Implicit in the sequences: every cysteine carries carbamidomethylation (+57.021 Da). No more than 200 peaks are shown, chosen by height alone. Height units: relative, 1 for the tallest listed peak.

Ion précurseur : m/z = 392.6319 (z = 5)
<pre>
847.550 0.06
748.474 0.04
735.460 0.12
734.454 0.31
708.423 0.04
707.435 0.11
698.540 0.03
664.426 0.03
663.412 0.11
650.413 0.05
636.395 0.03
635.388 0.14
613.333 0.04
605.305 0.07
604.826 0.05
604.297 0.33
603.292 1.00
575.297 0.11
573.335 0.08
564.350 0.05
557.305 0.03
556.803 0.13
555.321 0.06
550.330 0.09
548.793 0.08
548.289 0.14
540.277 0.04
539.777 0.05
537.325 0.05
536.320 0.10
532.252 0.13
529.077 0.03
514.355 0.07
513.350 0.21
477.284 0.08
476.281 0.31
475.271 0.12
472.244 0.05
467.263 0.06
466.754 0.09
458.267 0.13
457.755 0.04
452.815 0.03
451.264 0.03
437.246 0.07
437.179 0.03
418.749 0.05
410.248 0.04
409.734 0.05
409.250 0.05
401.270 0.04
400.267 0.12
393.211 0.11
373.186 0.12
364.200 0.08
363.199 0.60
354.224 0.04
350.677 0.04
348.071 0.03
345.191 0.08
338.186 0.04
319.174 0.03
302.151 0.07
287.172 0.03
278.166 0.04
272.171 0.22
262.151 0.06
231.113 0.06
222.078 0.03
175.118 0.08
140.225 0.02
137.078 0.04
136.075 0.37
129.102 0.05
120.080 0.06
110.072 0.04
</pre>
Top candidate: VVTHLLALYNQGHIKPR
Confidence in the match: 99%
PTMs: none
Monoisotopic mass: 1958.1214 Da
Mass error: +0.9 ppm
Bond coverage: 12 of 16
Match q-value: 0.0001
Observed mass: 1958.123 Da
Residues whose order the peaks leave open: V1-H4, N10-Q11
Assignments: imm H (110.07) | imm Y (136.08) | imm Y iso1 (137.08) | y1 (175.12) | y2 (272.17) | y6²⁺ (354.22) | y3 (400.27) | y3 iso1 (401.27) | y7-NH3²⁺ (409.73) | b4 (437.25) | int. VTHL (451.26) | y8-NH3²⁺ (466.75) | y8²⁺ (475.27) | y4 (513.35) | y4 iso1 (514.36) | y9-NH3²⁺ (548.29) | y9-NH3²⁺ iso1 (548.79) | b5 (550.33) | y9²⁺ (556.80) | y9²⁺ iso1 (557.31) | y10-NH3²⁺ (604.83) | y10²⁺ (613.33) | y5 (650.41) | b6 (663.41) | y6 (707.44) | b7 (734.45) | b7 iso1 (735.46) | b8 (847.55)

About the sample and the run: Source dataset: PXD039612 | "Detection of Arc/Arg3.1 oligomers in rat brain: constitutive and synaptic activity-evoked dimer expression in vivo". Sample: Rattus norvegicus. DSG-crosslinked tissue lysates immunoprecipitated (anti-Arc antibody or nanobody), SDS-PAGE, Coomassie-stained bands excised, in-gel trypsin digest; nanoLC C18 with Exploris 480, FAIMS (CV -45/-65 V), DDA. Proteolysis was carried out with trypsin. Which instrument and fragmentation? Orbitrap Exploris 480 and HCD.